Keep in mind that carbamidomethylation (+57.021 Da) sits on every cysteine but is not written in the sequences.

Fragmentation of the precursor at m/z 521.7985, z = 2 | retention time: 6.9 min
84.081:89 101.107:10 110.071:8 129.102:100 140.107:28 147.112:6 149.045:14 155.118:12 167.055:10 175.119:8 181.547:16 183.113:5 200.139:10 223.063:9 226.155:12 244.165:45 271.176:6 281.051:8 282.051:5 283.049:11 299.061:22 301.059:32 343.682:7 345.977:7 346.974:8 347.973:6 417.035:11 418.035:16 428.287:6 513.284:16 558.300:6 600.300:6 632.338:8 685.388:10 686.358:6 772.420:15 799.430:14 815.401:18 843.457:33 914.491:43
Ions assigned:
y1 +K	147.11
y2 +P	244.17
y3 +K(prop)	428.29
y6 +GEA	685.39
y7 +S	772.42
y8 +A	843.46
y9 +A	914.49
b2 +KA	200.14
b3 +A	271.18
b8	799.43
y1-H2O	129.10
y2-H2O	226.16
b2-NH3	183.11
a1	101.11
prec-NH3^2	513.28
immonium K-NH3	84.08
Rank 1: KAASGEAK(prop)PK
Probability: 0.90
PTMs: propionylation on K8 | Calculated monoisotopic mass: 1041.5819 Da | Explained intensity: 60% | Cleavages seen: 7 of 9 | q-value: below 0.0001 | Precursor neutral mass: 1041.582 Da

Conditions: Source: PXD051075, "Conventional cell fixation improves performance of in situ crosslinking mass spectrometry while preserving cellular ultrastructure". Organisms in this study: Escherichia coli and Homo sapiens. Enzymatic digestion was performed using trypsin. Fragmentation was carried out by HCD, with Orbitrap Eclipse as the instrument.